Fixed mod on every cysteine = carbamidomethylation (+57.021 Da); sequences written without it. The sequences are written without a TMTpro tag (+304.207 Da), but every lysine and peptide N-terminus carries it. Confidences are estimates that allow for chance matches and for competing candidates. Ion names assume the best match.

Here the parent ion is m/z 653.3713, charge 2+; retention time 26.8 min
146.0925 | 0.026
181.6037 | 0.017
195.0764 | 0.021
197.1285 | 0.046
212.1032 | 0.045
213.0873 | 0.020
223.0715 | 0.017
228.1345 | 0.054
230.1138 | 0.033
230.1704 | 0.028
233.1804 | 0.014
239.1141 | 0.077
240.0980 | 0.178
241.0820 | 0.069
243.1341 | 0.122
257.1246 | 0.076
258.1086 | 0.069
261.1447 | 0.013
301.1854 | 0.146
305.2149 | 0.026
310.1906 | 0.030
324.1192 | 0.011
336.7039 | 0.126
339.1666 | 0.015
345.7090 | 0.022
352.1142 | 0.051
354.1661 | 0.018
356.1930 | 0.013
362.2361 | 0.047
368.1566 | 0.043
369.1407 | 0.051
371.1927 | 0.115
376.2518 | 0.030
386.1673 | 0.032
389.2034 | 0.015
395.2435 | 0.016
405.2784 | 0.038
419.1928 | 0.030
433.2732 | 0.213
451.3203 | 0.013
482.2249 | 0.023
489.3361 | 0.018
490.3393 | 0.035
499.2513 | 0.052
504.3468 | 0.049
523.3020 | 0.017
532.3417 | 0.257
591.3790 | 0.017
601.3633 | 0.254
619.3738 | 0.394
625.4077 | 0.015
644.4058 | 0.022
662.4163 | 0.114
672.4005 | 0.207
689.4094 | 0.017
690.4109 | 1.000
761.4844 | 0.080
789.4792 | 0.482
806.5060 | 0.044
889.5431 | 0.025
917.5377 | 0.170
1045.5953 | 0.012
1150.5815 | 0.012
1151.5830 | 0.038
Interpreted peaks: 261.1447 (y2), 389.2034 (y3), 362.2361 (b1), 433.2732 (b2), 532.3417 (b3), 619.3738 (b4), 690.4109 (b5), 789.4792 (b6), 917.5377 (b7), 1045.5953 (b8), 243.1341 (y2-18), 371.1927 (y3-18), 499.2513 (y4-18), 601.3633 (b4-18), 672.4005 (b5-18), 405.2784 (a2), 504.3468 (a3), 591.3790 (a4), 662.4163 (a5), 761.4844 (a6), 889.5431 (a7), 228.1345 (internal-VQ), 230.1138 (internal-QE-28), 240.0980 (internal-QE-18), 257.1246 (internal-QQ), 258.1086 (internal-QE), 356.1930 (internal-VQQ), 368.1566 (internal-QQE-18), 386.1673 (internal-QQE), 305.2149 (cleaved tag)
Candidate: GAVSAVQQEL (0.99)
Modifications: only the fixed ones
Elemental formula: C50[13C]7H97N13[15N]2O19
Calculated mass: 1304.7261 Da
Bond coverage: 8 of 9
Measured neutral mass: 1304.728 Da
Order not fixed by the main ion series: E9-L10

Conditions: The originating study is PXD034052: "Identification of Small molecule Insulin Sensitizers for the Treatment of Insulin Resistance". This one is from Mus musculus. Experimental condition: multiplex: pooled TMTpro-16plex channels of mixed experimental conditions. The proteins underwent trypsin digestion. Acquisition details: instrument Orbitrap Eclipse, fragmentation HCD.